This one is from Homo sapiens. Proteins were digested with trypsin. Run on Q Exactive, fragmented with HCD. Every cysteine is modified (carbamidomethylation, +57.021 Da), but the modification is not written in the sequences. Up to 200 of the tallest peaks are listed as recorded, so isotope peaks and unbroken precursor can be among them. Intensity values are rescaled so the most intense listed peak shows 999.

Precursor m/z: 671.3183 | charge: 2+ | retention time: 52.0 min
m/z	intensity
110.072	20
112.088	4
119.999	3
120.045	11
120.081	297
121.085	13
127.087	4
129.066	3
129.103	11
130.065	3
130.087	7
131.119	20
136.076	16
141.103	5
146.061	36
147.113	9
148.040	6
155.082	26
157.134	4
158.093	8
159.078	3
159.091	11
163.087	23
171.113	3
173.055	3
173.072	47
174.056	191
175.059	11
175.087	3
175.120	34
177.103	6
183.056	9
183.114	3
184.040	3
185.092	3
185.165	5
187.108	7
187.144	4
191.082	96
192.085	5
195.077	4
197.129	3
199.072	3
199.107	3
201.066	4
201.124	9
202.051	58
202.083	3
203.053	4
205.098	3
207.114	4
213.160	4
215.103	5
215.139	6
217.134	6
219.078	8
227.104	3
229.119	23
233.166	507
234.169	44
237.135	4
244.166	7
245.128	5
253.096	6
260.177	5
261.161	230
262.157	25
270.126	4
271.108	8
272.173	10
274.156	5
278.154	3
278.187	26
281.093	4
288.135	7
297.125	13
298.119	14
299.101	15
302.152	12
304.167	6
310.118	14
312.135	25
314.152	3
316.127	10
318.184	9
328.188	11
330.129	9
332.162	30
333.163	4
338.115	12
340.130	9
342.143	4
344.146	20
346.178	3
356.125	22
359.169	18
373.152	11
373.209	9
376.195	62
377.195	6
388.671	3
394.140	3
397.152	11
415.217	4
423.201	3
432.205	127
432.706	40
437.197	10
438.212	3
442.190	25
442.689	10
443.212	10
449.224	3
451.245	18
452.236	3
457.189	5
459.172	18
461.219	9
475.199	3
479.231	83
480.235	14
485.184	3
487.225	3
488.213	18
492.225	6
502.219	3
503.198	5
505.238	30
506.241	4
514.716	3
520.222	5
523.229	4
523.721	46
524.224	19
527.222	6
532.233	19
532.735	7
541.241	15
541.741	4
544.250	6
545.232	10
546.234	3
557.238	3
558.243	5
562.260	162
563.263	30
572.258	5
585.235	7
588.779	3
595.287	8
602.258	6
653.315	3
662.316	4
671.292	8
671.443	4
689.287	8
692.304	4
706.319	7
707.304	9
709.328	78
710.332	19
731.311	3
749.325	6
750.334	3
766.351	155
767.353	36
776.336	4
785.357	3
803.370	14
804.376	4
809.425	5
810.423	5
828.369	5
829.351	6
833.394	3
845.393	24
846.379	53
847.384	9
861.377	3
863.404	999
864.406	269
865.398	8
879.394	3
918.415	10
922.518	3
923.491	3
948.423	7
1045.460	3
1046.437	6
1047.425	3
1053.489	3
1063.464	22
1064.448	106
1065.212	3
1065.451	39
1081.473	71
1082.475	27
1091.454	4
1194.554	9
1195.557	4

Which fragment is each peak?
m/z 175.120: y1 +R
m/z 376.195: y3 +NS
m/z 505.238: y4 +E
m/z 562.260: y5 +G
m/z 709.328: y6 +F
m/z 766.351: y7 +G
m/z 863.404: y8 +P
m/z 432.205: y8²⁺
m/z 1081.473: y9 +W(diox)
m/z 541.241: y9²⁺
m/z 1194.554: y10 +L
m/z 261.161: b2 +FL
m/z 479.231: b3 +W(diox)
m/z 158.093: y1-NH3
m/z 245.128: y2-NH3
m/z 359.169: y3-NH3
m/z 487.225: y4-H2O
m/z 488.213: y4-NH3
m/z 544.250: y5-H2O
m/z 545.232: y5-NH3
m/z 692.304: y6-NH3
m/z 749.325: y7-NH3
m/z 845.393: y8-H2O
m/z 846.379: y8-NH3
m/z 423.201: y8-H2O²⁺
m/z 1064.448: y9-NH3
m/z 532.233: y9-H2O²⁺
m/z 588.779: y10-H2O²⁺
m/z 461.219: b3-H2O
m/z 948.423: b8-H2O
m/z 1063.464: b9-NH3
m/z 233.166: a2
m/z 662.316: p-H2O²⁺
m/z 127.087: internal PG-CO
m/z 155.082: internal PG
m/z 177.103: internal GF-CO
m/z 202.083: internal NS
m/z 205.098: internal GF
m/z 288.135: internal W(diox)P-CO
m/z 302.152: internal PGF
m/z 304.167: internal LW(diox)-CO
m/z 316.127: internal W(diox)P
m/z 332.162: internal LW(diox)
m/z 373.152: internal W(diox)PG
m/z 520.222: internal W(diox)PGF
m/z 602.258: internal PGFGEN
m/z 112.088: immonium R-NH3
m/z 120.081: immonium F
m/z 159.091: immonium W
m/z 121.085: immonium F M+1
m/z 234.169: a2 M+1
m/z 333.163: internal LW(diox) M+1
m/z 377.195: y3 M+1
m/z 432.706: y8²⁺ M+1
m/z 480.235: b3 M+1
m/z 506.241: y4 M+1
m/z 532.735: y9-H2O²⁺ M+1
m/z 541.741: y9²⁺ M+1
m/z 546.234: y5-NH3 M+1
m/z 563.263: y5 M+1
m/z 710.332: y6 M+1
m/z 750.334: y7-NH3 M+1
m/z 767.353: y7 M+1
m/z 847.384: y8-NH3 M+1
m/z 864.406: y8 M+1
m/z 1065.451: y9-NH3 M+1
m/z 1082.475: y9 M+1
m/z 1195.557: y10 M+1

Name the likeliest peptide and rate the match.
- FLW(diox)PGFGENSR (90%)